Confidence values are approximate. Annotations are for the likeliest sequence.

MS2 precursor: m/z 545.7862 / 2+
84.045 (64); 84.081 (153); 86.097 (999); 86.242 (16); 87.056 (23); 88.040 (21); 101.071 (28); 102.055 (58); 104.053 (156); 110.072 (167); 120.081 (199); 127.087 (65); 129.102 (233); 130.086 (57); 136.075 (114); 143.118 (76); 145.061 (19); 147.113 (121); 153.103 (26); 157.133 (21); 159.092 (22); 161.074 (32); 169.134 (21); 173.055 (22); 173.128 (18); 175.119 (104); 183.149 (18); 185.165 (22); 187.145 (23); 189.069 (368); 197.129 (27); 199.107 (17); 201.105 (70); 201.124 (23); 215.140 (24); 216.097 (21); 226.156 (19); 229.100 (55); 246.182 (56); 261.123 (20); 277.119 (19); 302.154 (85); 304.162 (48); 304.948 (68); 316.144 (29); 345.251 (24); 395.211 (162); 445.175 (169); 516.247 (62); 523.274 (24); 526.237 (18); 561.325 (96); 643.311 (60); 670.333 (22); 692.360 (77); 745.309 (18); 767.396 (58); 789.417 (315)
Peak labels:
147.113 y1+ +K
246.182 y2+ +V
345.251 y3+ +V
561.325 y5+ +SE
692.360 y6+ +M
789.417 y7+ +P
395.211 y7++
189.069 b2+ +MG
302.154 b3+ +L
129.102 y1-H2O+
130.086 y1-NH3+
161.074 a2+
201.105 int(PM-CO)
229.100 int(PM)
445.175 int(PMSE)
643.311 int(PMSEVV)
84.045 imm. E-H2O
84.081 imm. K-NH3
86.097 imm. L/I
102.055 imm. E
104.053 imm. M
Proposed sequence: MGLPMSEVVK
P(correct): 99%
Formula: C47H83N11O14S2
Calculated mass: 1089.5562 Da
Error: +1.5 ppm
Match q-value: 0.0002
Order not fixed by the main ion series: M1-G2, S6-E7

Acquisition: Sample species: Dreissena polymorpha. The protein sample was treated with trypsin for digestion. These spectra were measured on Q Exactive HF.